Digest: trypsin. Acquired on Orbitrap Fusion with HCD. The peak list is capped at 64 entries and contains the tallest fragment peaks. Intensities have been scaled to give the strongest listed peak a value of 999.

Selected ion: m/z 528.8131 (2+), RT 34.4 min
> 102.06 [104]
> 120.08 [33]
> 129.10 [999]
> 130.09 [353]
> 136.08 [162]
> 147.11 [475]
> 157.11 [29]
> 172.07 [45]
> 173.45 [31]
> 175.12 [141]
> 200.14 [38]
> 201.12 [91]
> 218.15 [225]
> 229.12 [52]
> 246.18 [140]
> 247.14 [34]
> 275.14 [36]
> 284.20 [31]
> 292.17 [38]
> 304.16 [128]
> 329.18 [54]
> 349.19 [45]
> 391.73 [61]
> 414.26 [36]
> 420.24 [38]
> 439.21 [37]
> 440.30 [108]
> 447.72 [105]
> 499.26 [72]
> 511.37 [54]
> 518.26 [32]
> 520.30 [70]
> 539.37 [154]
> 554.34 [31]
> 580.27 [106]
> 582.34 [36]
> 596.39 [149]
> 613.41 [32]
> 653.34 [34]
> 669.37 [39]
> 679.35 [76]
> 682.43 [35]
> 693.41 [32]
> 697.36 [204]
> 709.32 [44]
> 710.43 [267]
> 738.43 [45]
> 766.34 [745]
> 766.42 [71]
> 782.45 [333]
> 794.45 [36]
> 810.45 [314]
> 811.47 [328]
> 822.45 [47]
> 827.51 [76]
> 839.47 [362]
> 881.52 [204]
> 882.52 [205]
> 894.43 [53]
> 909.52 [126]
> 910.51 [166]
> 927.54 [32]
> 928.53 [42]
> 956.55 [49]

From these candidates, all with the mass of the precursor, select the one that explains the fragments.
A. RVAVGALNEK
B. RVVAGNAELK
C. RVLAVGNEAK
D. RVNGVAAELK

Final answer: C, RVLAVGNEAK.

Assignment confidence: high
Fragment assignments:
imm. E	102.06
y1-H2O	129.10
y1-NH3	130.09
y1	147.11
y2-H2O	200.14
y2-NH3	201.12
y2	218.15
int. VLA	284.20
y3-H2O	329.18
b8^2	420.24
b4	440.30
a5	511.37
y5	518.26
precursor-NH3^2	520.30
b5	539.37
b6	596.39
a7	682.43
b7-NH3	693.41
b7	710.43
b8-NH3	822.45
b8	839.47
a9	882.52
b9	910.51
Probable second peptide in the scan: VENRPTIVK (2+), giving b2 229.12, y2 246.18, b4 499.26, b6 697.36, b7 810.45, y7 827.51, b8 909.52, y8 956.55